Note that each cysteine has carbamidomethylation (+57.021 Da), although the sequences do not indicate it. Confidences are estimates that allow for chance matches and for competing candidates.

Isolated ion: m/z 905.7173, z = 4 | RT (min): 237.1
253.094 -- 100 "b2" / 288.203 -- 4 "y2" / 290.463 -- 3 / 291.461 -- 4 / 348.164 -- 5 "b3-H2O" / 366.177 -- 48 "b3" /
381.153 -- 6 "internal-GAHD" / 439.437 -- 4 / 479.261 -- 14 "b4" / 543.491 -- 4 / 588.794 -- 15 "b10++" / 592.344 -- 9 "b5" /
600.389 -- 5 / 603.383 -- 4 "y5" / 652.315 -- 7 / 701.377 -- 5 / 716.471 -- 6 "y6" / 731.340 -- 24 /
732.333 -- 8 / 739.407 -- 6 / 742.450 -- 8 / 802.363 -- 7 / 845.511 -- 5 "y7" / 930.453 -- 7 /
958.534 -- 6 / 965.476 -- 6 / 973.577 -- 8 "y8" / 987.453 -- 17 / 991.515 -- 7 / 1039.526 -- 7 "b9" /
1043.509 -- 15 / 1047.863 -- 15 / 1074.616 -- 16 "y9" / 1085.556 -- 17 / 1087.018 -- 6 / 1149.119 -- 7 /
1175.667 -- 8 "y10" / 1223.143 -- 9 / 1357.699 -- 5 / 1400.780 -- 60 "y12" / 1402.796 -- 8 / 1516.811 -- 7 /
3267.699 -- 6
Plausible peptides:
#1 DHILLFNDAHFLMASLGAHDPQTTQELLTTLR isolated at M+1	strong, 85%
#2 DHILLFNDAHFLMASLGAHDPQ(+0.98)TTQELLTTLR	very weak, 5%
Formula: C161H252N44O49S
Source protein: Tetratricopeptide repeat protein 38 (TTC38, Q5R3I4)
Residues: 326-357
Species: Homo sapiens
Order not fixed by the main ion series: D1-H2, F6-A9, F11-D20, P21-Q22, L28-T30, L31-R32

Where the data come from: The analysed material came from Homo sapiens. Sample conditions: material: colon mucosa biopsy; clinical group: rheumatoid arthritis, gastrointestinal healthy; method: label-free LC-MS/MS, Q Exactive Plus, positive DDA. The peptides result from digestion with trypsin. Method used for fragmentation: HCD.